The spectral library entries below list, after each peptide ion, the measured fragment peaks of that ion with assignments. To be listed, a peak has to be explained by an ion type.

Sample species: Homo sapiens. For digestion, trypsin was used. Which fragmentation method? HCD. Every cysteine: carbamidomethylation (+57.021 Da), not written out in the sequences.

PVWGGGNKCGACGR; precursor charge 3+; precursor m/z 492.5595
{169.134, 100}(a2) {520.229, 58}(y5) {680.260, 57}(y6) {159.092, 41}(immonium W) {1093.462, 25}(y11) {547.235, 25}(y11++)
{197.128, 25}(b2) {640.274, 17}(y12++) {808.354, 10}(y7) {392.171, 9}(y3) {538.722, 9}(y11-NH3++) {631.761, 9}(y12-NH3++)
{463.209, 8}(y4) {232.141, 7}(y2) {1036.440, 6}(y10) {175.119, 6}(y1) {518.724, 6}(y10++) {375.145, 6}(y3-NH3)
{1076.436, 5}(y11-NH3) {258.160, 5}(int VW-CO) {133.043, 5}(immonium C(cam)) {663.234, 5}(y6-NH3) {404.681, 4}(y7++) {289.096, 4}(int CGA)
{286.154, 3}(int VW) {286.115, 3}(int GGGN)
Match confidence: 99%

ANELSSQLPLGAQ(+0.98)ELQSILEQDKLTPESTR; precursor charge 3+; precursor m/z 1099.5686
{1227.637, 100}(y22++) {315.130, 52}(b3) {589.294, 43}(y5) {1416.729, 25}(y12) {1616.847, 22}(y14) {690.340, 21}(y6)
{931.518, 20}(y8) {428.213, 19}(b4) {186.087, 18}(b2) {1744.900, 16}(y15) {597.286, 15}(int PLGAQ(+0.98)E) {1303.645, 14}(y11)
{1284.181, 14}(y23++) {1122.569, 13}(y20++) {1529.811, 12}(y13) {1219.131, 12}(y22-NH3++) {298.103, 12}(b3-NH3) {1174.609, 11}(y10)
{411.187, 10}(b4-NH3) {730.341, 10}(b7) {515.247, 10}(b5) {175.119, 9}(y1) {803.433, 9}(y7) {216.098, 9}(int SQ)
{303.130, 9}(int SSQ) {244.093, 8}(int NE) {994.029, 8}(y17++) {584.271, 7}(b6-H2O)
Match confidence: 95%

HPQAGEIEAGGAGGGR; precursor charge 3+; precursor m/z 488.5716
{531.265, 100}(y7) {620.280, 65}(b6) {602.302, 63}(y8) {346.184, 55}(y4) {733.365, 52}(b7) {474.244, 46}(y6)
{862.408, 36}(b8) {110.072, 33}(immonium H) {417.221, 24}(y5) {235.120, 20}(b2) {844.393, 18}(b8-H2O) {731.345, 17}(y9)
{715.349, 14}(b7-H2O) {289.163, 12}(y3) {345.166, 11}(b3-H2O) {243.134, 9}(int EI) {175.119, 9}(y1) {329.157, 7}(y4-NH3)
{186.088, 7}(int AGG) {705.370, 7}(a7) {491.237, 6}(b5) {209.116, 5}(y5++) {467.226, 5}(b9++) {431.706, 5}(b8++)
{187.071, 4}(int GE) {129.067, 4}(int AG) {310.645, 3}(b6++) {422.701, 3}(b8-H2O++)
Match confidence: 99%

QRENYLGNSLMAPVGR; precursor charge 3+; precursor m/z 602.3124
{630.339, 100}(y6) {499.299, 50}(y5) {428.262, 40}(y4) {691.314, 30}(b5) {743.424, 23}(y7) {522.746, 23}(b9-H2O++)
{804.398, 20}(b6) {861.415, 17}(b7) {531.753, 13}(b9++) {1062.490, 13}(b9) {1044.486, 12}(b9-H2O) {1001.521, 11}(y10)
{830.459, 11}(y8) {1175.576, 8}(b10) {214.634, 8}(y4++) {975.465, 8}(b8) {528.250, 7}(b4) {411.235, 7}(y4-NH3)
{776.402, 6}(a6) {332.164, 5}(int SLM) {241.093, 5}(int GNS-H2O) {984.496, 5}(y10-NH3) {944.489, 4}(y9) {259.104, 4}(int GNS)
Match confidence: 99%